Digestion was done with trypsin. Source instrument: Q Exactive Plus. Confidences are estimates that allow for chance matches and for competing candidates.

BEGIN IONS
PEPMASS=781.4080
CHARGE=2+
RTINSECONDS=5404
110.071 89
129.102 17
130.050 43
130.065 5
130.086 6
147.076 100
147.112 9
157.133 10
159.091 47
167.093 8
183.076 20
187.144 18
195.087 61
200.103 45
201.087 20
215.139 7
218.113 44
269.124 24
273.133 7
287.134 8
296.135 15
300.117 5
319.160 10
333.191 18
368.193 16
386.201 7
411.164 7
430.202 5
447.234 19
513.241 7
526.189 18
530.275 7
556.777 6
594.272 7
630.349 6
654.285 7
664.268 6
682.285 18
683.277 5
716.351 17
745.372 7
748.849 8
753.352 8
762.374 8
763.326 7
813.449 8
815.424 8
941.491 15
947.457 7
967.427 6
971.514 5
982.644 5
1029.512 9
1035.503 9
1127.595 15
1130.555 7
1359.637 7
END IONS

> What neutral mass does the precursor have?
The calculation (m/z − 1.00728) × 2 returns 1560.801 Da.

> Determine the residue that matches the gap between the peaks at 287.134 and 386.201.
Here the gap is 99.067, a match for valine (V) with its residue mass of 99.068.

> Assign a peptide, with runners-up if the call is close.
{"AQSVIDKASETLTAQ": 0.99}

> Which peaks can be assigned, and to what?
* 130.050 = y1-NH3
* 147.076 = y1
* 183.076 = b2-NH3
* 200.103 = b2
* 201.087 = y2-NH3
* 218.113 = y2
* 269.124 = b3-H2O
* 287.134 = b3
* 319.160 = y3
* 368.193 = b4-H2O
* 386.201 = b4
* 556.777 = b11-H2O^2
* 813.449 = b8
* 1029.512 = b10
* 1130.555 = b11

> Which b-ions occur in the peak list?
b2, b3, b4, b8, b10 and b11.